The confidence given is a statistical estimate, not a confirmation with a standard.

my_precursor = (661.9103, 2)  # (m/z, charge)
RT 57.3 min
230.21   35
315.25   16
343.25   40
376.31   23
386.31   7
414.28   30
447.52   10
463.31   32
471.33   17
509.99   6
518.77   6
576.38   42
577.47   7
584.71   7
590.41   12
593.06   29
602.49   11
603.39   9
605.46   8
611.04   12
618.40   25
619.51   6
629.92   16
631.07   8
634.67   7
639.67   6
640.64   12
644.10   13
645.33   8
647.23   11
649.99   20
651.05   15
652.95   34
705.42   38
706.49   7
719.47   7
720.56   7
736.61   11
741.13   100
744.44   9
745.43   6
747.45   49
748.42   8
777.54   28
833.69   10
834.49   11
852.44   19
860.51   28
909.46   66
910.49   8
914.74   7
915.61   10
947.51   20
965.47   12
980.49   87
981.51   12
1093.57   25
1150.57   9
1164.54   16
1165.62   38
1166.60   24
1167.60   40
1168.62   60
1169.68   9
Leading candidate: [+229.1629]-LAGFELSK[+229.1629], firm
Modifications: a TMT 6/10/11-plex tag on the N-terminus and a TMT 6/10/11-plex tag on K8
Theoretical neutral mass: 1321.8011 Da
Cleavages seen: 7 of 7
Source protein: Mixed lineage kinase domain-like protein (Mlkl, Q9D2Y4)
Fragment ions: 315.25 -> a1 | 343.25 -> b1 | 376.31 -> y1 | 386.31 -> a2 | 414.28 -> b2 | 463.31 -> y2 | 471.33 -> b3 | 576.38 -> y3 | 577.47 -> y3 isotope | 590.41 -> a4 | 618.40 -> b4 | 619.51 -> b4 isotope | 652.95 -> parent-H2O²⁺ | 705.42 -> y4 | 706.49 -> y4 isotope | 719.47 -> a5 | 747.45 -> b5 | 748.42 -> b5 isotope | 834.49 -> y5-H2O | 852.44 -> y5 | 860.51 -> b6 | 909.46 -> y6 | 910.49 -> y6 isotope | 947.51 -> b7 | 980.49 -> y7 | 981.51 -> y7 isotope

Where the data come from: Sample: Mus musculus. Proteolysis was carried out with trypsin. Fragmentation was carried out by CID, with LTQ Orbitrap Velos as the instrument. Fragment m/z values are accurate only to about 0.5.